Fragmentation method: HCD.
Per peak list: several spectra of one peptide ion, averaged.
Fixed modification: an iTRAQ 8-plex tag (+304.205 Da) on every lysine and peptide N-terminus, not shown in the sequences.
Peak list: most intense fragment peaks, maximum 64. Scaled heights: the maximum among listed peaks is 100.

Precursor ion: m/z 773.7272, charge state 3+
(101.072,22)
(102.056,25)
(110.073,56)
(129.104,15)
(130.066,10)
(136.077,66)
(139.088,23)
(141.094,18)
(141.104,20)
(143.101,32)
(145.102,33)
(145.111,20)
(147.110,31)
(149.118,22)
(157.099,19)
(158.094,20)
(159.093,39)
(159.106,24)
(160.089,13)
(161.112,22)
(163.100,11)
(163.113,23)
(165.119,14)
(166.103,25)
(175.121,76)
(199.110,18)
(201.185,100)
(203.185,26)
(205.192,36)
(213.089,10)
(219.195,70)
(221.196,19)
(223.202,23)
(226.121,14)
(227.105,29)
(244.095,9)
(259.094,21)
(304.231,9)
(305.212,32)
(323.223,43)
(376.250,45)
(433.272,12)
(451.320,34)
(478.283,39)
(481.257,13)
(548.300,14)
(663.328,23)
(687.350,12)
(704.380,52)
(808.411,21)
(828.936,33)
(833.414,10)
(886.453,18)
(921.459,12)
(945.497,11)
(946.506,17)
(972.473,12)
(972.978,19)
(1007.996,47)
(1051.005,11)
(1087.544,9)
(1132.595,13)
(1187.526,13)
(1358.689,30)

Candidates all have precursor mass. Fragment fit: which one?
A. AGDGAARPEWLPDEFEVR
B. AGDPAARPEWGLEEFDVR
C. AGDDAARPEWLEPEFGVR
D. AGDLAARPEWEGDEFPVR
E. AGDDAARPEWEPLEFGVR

Choose C, AGDDAARPEWLEPEFGVR. Ion matches (b and y): 6 for A, 6 for B, 18 for C, 6 for D and 16 for E.

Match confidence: 0.99
Explained peaks: {"imm(E)": 102.056, "y1-NH3": 158.094, "imm(W)": 159.093, "y1": 175.121, "cleaved tag": 305.212, "b1": 376.250, "b2": 433.272, "y4": 478.283, "b7++": 481.257, "b3": 548.300, "b4": 663.328, "b10++": 687.350, "y6": 704.380, "b12++": 808.411, "y14++": 828.936, "y7": 833.414, "y15++": 886.453, "b14++": 921.459, "y8": 946.506, "y17++": 972.473, "y17++ isotope": 972.978, "y9": 1132.595, "y11": 1358.689}